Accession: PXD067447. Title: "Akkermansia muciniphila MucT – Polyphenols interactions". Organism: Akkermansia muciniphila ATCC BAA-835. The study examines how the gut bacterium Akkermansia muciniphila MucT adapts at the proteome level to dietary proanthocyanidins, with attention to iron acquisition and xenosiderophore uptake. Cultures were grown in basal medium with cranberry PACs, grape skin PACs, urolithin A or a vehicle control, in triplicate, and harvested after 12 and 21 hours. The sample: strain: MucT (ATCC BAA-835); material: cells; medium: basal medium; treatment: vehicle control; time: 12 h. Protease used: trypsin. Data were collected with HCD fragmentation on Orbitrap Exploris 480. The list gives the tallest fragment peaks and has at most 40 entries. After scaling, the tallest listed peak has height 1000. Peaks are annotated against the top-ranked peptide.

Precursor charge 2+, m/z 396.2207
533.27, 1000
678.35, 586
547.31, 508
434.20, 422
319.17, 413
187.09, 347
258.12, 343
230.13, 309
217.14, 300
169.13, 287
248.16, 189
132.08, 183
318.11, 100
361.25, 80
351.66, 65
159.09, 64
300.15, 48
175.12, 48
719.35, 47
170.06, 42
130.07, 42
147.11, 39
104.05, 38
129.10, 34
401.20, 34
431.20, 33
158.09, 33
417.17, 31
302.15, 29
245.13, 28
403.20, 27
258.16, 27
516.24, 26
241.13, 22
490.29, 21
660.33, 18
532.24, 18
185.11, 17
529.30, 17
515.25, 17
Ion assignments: 104.05: imm. M | 129.10: y1-H2O | 147.11: y1 | 217.14: a2 | 245.13: b2 | 248.16: y2 | 300.15: int GEI | 318.11: int MGE | 361.25: y3 | 401.20: int GEIT | 403.20: a4 | 431.20: b4 | 490.29: y4 | 529.30: y5-H2O | 547.31: y5 | 660.33: y6-H2O | 678.35: y6
Proposed sequence: IMGEITK [possible]; or LMGELTK [possible]
Probable second peptide in the scan: AWVDSGR/2 at m/z 395.70, with 175.12: y1 | 258.12: b2 | 319.17: y3 | 434.20: y4 | 533.27: y5 | 719.35: y6